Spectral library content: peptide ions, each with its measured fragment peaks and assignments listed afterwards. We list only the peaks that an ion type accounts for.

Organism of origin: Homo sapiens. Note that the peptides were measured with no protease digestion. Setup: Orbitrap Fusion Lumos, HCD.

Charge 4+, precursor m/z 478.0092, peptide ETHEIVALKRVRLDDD
110.07:0.112 = immonium H
134.04:0.029 = y1+
350.15:0.077 = b3-H2O+
400.89:0.033 = y10+++
433.92:0.033 = y11+++
473.51:0.149 = parent-H2O++++
473.76:0.190 = parent-NH3++++
497.20:0.072 = b4+
508.78:0.065 = y8++
556.31:0.025 = y9-H2O++
560.31:0.062 = y14+++
560.65:0.087 = y14+++ isotope
565.32:0.241 = y9++
591.83:0.079 = y10-H2O++
592.27:0.317 = b5-H2O+
592.33:0.089 = y10-NH3++
593.99:0.039 = y15+++
600.84:1.000 = y10++
610.28:0.053 = b5+
650.37:0.205 = y11++
691.34:0.044 = b6-H2O+
706.91:0.029 = y12++
771.43:0.063 = y13++
How sure: near certain, 99%

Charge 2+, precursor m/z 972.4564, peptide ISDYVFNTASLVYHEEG
110.07:0.491 = immonium H
120.08:0.715 = immonium F
136.08:1.000 = immonium Y
173.13:0.159 = a2+
201.12:0.185 = b2+
298.14:0.226 = b3-H2O+
316.15:0.536 = b3+
366.13:0.446 = int. SDY
430.17:0.127 = int. YHE
451.22:0.381 = a4+
465.20:0.308 = int. SDYV
471.18:0.489 = y4+
479.21:0.159 = b4+
634.25:0.417 = y5+
733.31:0.181 = y6+
933.43:0.139 = y8+
1004.48:0.134 = y9+
1219.56:0.244 = y11+
1366.62:0.318 = y12+
How sure: near certain, 99%

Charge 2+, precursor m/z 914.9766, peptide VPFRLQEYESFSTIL
120.08:1.000 = immonium F
136.08:0.858 = immonium Y
169.13:0.209 = a2+
187.14:0.226 = int. TI-CO
197.13:0.151 = b2+
215.14:0.169 = int. TI
245.19:0.189 = y2+
500.30:0.071 = b4+
517.28:0.069 = b8++
581.80:0.211 = b9++
616.31:0.352 = b10-H2O++
625.32:0.137 = b10++
698.85:0.118 = b11++
733.36:0.164 = b12-H2O++
741.44:0.205 = b6+
771.41:0.069 = int. PFRLQE
870.48:0.275 = b7+
1033.56:0.228 = b8+
1162.59:0.556 = b9+
1231.61:0.284 = b10-H2O+
1249.62:0.495 = b10+
1368.69:0.160 = a11+
1369.69:0.174 = a11+ isotope
1396.70:0.207 = b11+
1465.72:0.179 = b12-H2O+
1483.72:0.068 = b12+
1566.76:0.435 = b13-H2O+
1584.77:0.183 = b13+
How sure: near certain, 99%

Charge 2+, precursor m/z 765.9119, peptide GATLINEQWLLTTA
159.09:0.221 = immonium W
173.09:0.185 = y2-H2O+
175.11:0.301 = int. TT-CO
185.09:0.202 = int. TT-H2O
187.14:0.176 = int. TL-CO
191.10:1.000 = y2+
197.13:0.167 = int. TL-H2O
203.10:0.558 = int. TT
212.10:0.420 = b3-H2O+
215.14:0.174 = int. TL
230.11:0.726 = b3+
244.09:0.078 = int. NE
274.14:0.188 = y3-H2O+
292.15:0.277 = y3+
300.17:0.096 = int. WL
315.14:0.076 = int. QW
315.20:0.151 = a4+
325.19:0.569 = b4-H2O+
343.20:0.495 = b4+
372.15:0.236 = int. NEQ
428.23:0.091 = int. QWL
428.29:0.112 = a5+
438.27:0.113 = b5-H2O+
456.28:0.179 = b5+
558.23:0.219 = int. NEQW
682.34:0.111 = b7-NH3+
699.37:0.119 = b7+
809.42:0.114 = b8-H2O+
810.40:0.106 = b8-NH3+
827.42:0.108 = b8+
995.50:0.182 = b9-H2O+
996.48:0.199 = b9-NH3+
1013.51:0.293 = b9+
1108.58:0.126 = b10-H2O+
1109.57:0.141 = b10-NH3+
1126.59:0.200 = b10+
How sure: near certain, 99%